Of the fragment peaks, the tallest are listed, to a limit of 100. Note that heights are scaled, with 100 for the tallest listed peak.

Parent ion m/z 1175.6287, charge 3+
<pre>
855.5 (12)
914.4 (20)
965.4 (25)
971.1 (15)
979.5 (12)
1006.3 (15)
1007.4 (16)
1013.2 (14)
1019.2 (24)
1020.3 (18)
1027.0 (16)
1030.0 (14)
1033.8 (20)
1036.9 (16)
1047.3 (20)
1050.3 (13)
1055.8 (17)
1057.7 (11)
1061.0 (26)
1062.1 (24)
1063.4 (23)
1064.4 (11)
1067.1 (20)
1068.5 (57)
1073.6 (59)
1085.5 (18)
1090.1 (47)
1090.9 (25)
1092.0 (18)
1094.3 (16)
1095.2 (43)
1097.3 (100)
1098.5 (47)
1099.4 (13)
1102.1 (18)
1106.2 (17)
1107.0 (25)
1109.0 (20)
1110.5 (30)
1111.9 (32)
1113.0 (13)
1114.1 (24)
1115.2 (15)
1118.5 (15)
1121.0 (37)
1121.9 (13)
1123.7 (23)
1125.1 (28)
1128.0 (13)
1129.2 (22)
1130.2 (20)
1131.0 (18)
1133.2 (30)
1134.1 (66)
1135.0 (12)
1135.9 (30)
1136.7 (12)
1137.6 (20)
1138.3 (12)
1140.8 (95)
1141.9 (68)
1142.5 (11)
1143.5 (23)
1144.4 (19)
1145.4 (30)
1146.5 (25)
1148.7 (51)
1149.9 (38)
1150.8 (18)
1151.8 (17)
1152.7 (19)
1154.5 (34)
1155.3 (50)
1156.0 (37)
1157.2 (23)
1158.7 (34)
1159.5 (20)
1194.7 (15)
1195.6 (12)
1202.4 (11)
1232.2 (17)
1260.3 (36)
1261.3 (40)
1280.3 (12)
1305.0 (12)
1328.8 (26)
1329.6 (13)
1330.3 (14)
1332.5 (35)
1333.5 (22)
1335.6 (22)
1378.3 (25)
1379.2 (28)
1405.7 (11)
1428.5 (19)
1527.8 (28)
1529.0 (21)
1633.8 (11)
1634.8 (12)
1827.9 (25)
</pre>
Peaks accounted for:
855.5 → y8
1194.7 → y11 +PEL
1097.3 → y19^2
1154.5 → y20^2 +D
1260.3 → y23^2 +GPG
1328.8 → y24^2 +H
1378.3 → y25^2 +V
1063.4 → b10
1332.5 → b13 +PGD
979.5 → b18^2
1061.0 → b19^2 +Y
1335.6 → b24^2
1064.4 → b10 isotope
1195.6 → y11 isotope
1333.5 → b13 isotope
Rank 1: (cam)-GENLSLVVHGPGDIRLENYPIPELGPNDVLLK
How sure: 30%
Precursor neutral mass: 3523.864 Da

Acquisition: The peptides come from proteins digested with trypsin. Fragment ions were generated by CID. Fragment masses are of low resolution, good to about 0.5 m/z.